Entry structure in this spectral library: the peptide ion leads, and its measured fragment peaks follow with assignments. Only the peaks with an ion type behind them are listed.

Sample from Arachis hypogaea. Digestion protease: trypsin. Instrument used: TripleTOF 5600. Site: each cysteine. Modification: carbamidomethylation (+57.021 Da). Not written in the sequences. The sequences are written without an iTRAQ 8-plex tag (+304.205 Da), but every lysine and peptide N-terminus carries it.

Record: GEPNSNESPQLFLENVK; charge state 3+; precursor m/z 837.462
1) '362.235','143' [b1]
2) '451.313','908' [y1]
3) '486.274','144' [internal PQLF]
4) '491.273','1000' [b2]
5) '550.395','177' [y2]
6) '664.429','277' [y3]
7) '696.409','201' [y9++]
8) '702.361','199' [b4]
9) '775.451','211' [y4-H2O]
10) '793.481','435' [y4]
11) '903.440','252' [b6]
12) '906.573','266' [y5]
13) '1032.503','443' [b7]
14) '1053.639','200' [y6]
15) '1091.531','143' [a8]
16) '1119.526','767' [b8]
17) '1166.686','154' [y7]
18) '1326.608','132' [b10-H2O]
19) '1344.628','453' [b10]
20) '1457.693','322' [b11]
ID confidence: firm, 99%

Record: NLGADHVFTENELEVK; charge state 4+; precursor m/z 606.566
1) '110.073','479' [H immonium]
2) '305.212','115' [cleaved tag]
3) '419.261','224' [b1]
4) '451.316','1000' [y1]
5) '456.739','271' [b6++]
6) '550.379','327' [y2]
7) '679.436','153' [y3]
8) '775.430','338' [b5]
9) '816.421','156' [y11-NH3++]
10) '884.492','165' [a6]
11) '912.487','172' [b6]
12) '1011.549','302' [b7]
13) '1158.613','222' [b8]
14) '1388.728','152' [b10]
15) '1502.740','230' [b11]
16) '1631.787','300' [b12]
ID confidence: firm, 99%